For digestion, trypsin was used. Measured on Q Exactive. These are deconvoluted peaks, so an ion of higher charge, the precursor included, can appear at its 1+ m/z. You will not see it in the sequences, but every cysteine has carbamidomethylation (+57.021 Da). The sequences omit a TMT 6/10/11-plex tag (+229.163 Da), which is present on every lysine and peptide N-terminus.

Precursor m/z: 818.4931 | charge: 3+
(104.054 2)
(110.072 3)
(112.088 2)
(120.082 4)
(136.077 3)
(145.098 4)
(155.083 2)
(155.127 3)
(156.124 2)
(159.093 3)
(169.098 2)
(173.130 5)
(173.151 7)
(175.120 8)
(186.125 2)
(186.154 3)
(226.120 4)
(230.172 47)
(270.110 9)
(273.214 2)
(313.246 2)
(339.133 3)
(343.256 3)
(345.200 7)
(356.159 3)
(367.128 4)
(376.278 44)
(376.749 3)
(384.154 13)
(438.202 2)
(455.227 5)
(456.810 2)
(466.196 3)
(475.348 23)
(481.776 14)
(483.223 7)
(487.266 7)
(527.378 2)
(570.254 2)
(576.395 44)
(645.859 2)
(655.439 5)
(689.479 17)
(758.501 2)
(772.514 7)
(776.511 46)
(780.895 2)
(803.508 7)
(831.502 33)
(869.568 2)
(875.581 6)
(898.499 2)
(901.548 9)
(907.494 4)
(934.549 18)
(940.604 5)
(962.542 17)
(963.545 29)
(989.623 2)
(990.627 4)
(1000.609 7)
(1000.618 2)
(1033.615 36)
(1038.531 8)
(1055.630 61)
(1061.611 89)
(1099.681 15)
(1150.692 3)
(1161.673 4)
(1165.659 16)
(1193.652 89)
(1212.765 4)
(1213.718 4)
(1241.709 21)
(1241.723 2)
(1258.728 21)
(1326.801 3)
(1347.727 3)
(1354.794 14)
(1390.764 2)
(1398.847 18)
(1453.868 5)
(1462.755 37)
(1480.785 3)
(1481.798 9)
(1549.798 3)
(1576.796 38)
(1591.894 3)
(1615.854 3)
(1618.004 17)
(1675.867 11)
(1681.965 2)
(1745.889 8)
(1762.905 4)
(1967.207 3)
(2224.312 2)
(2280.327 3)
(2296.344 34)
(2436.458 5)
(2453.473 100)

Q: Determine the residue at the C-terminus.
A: Arginine, R.

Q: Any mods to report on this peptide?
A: No, none to report.

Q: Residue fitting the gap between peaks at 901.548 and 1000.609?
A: The gap equals 99.061 and corresponds to valine (V), which has a residue mass of 99.068.

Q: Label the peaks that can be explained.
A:
- R-NH3 immonium, 112.088
- W immonium, 159.093
- y1+, 175.120
- intact tag, 230.172
- a1+, 273.214
- y4+, 487.266
- b3+, 772.514
- b4+, 869.568
- y14++, 898.499
- y6+, 901.548
- b5+, 940.604
- y7+, 1000.609
- b6+, 1055.630
- y8+, 1099.681
- y9+, 1212.765
- a7+, 1213.718
- b7+, 1241.709
- a8+, 1326.801
- b8+, 1354.794
- y10+, 1398.847
- b9+, 1453.868
- y13+, 1681.965
- b12+, 1967.207
- p+, 2453.473

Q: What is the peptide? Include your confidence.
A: AKNPADWIVVGKPQSR
Est. probability: 0.99
Alternative assignments: none close